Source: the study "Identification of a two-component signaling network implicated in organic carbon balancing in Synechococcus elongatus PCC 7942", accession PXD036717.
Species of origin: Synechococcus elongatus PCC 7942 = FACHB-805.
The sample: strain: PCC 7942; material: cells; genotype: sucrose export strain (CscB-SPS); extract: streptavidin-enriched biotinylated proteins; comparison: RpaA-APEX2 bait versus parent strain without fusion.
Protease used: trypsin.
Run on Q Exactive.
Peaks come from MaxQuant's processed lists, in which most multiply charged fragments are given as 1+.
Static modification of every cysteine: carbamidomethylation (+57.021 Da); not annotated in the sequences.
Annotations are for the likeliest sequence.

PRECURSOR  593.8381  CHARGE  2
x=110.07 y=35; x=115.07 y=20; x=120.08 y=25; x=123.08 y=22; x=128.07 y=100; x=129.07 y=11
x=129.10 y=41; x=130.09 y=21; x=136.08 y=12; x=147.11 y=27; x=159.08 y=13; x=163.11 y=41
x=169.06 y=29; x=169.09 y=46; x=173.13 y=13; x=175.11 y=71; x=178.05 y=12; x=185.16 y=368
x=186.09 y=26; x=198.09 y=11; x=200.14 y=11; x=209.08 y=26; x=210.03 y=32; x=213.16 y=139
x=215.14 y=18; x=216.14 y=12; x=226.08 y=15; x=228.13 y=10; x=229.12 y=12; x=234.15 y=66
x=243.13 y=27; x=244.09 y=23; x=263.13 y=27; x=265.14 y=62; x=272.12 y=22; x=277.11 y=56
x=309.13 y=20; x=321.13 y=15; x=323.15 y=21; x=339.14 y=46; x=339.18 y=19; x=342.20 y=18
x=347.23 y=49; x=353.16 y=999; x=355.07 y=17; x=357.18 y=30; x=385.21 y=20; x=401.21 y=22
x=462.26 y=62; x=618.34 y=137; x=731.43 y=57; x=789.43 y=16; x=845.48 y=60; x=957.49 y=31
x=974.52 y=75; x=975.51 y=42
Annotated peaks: 147.11 y(1) | 234.15 y(2) | 347.23 y(3) | 462.26 y(4) | 618.34 y(6) | 731.43 y(7) | 845.48 y(8) | 974.52 y(9) | 213.16 b(2) | 342.20 b(3) | 129.10 y(1)-H2O | 130.09 y(1)-NH3 | 216.14 y(2)-H2O | 957.49 y(9)-NH3 | 185.16 a(2) | 272.12 internal-GVD | 357.18 internal-LEN | 385.21 internal-LGVD
Suggested sequence: VLENLGVDLSK
Match confidence: very high
Mods: none | Formula: C52H91N13O18 | Theoretical neutral mass: 1185.6605 Da | Explained intensity: 38% | Backbone bonds with an ion: 8 of 10 | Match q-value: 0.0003 | Measured neutral mass: 1185.662 Da